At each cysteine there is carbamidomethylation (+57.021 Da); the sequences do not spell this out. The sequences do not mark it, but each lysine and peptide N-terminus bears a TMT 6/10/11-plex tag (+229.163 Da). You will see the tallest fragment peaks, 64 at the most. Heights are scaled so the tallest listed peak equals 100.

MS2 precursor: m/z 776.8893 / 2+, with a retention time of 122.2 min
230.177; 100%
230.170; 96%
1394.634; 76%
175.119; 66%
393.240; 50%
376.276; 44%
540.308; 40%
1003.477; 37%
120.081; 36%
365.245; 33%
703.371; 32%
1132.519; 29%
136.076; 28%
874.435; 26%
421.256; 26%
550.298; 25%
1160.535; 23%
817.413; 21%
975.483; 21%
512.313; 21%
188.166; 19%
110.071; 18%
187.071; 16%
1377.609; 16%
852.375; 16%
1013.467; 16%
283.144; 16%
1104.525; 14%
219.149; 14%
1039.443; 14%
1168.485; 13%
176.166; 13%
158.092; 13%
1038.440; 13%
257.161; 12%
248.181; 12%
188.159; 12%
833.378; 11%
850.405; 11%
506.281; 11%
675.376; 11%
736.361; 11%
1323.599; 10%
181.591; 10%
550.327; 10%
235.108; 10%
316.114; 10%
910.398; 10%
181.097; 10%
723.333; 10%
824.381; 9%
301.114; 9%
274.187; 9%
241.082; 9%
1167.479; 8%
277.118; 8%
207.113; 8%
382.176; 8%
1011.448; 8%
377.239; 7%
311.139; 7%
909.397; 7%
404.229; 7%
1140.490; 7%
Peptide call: YFYNGEEFVR
Match probability: 0.99
Mods: only the fixed ones
Elemental formula: C71[13C]4H102N15[15N]O20
Matched intensity: 60%
Backbone bonds with an ion: 9 of 9
Precursor neutral mass: 1551.764 Da
Order not shown by the fragments: none
Peak annotations:
- imm. F, 120.081
- imm. Y, 136.076
- y1-NH3, 158.092
- y1, 175.119
- GE internal, 187.071
- tag ion, 230.170
- y2-NH3, 257.161
- y2, 274.187
- EF internal, 277.118
- FY-CO internal, 283.144
- NGE internal, 301.114
- FY internal, 311.139
- GEE internal, 316.114
- a1, 365.245
- b1, 393.240
- y3-NH3, 404.229
- y3, 421.256
- a2, 512.313
- b2, 540.308
- y4, 550.298
- a3, 675.376
- b3, 703.371
- y6, 736.361
- b4, 817.413
- y7-NH3, 833.378
- y7, 850.405
- b5, 874.435
- a6, 975.483
- b6, 1003.477
- y8, 1013.467
- a7, 1104.525
- b7, 1132.519
- y9, 1160.535

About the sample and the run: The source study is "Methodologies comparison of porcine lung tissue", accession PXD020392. The sample was obtained from Sus scrofa domesticus. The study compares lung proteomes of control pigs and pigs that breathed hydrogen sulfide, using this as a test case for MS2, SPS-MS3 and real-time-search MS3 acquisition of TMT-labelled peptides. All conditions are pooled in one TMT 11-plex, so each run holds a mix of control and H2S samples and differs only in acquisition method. Conditions of this sample: material: lung tissue; tmt mix: control and hydrogen sulfide inhalation lung samples; fraction: fraction 4. Cleaved with trypsin. Fragmentation by HCD; spectra measured on Orbitrap Fusion Lumos.